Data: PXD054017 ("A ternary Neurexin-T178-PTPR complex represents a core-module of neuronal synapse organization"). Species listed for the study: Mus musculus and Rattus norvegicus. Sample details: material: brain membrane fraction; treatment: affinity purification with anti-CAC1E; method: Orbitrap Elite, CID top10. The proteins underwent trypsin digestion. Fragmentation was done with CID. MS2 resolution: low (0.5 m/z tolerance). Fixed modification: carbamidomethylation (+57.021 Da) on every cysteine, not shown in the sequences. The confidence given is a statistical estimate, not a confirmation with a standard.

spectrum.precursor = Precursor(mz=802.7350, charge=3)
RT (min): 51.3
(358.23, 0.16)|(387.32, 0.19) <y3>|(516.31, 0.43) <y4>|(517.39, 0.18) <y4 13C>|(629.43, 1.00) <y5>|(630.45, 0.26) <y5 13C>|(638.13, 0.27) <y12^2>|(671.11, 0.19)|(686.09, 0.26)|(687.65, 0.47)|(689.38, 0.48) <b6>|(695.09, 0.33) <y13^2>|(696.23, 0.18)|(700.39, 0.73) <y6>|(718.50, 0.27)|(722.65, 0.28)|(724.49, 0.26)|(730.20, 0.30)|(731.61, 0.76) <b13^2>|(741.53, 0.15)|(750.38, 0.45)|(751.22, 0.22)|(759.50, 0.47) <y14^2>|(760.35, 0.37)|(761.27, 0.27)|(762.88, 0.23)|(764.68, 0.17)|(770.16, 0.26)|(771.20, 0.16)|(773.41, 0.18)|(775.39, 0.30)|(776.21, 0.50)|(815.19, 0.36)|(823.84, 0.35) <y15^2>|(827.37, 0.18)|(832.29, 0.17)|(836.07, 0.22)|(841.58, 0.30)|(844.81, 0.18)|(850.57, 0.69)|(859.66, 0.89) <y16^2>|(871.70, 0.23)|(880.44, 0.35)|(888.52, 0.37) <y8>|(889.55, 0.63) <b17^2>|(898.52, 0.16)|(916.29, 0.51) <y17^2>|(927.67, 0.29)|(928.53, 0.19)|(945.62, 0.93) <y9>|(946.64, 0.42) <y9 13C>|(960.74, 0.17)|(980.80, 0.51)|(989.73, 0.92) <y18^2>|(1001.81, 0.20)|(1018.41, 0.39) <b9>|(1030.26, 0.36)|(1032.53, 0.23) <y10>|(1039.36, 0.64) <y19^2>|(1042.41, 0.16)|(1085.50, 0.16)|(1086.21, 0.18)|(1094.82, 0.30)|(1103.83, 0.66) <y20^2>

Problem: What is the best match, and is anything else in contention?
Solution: AEEVM[Oxidation]LAEENKNSGTSALEVLR - 0.99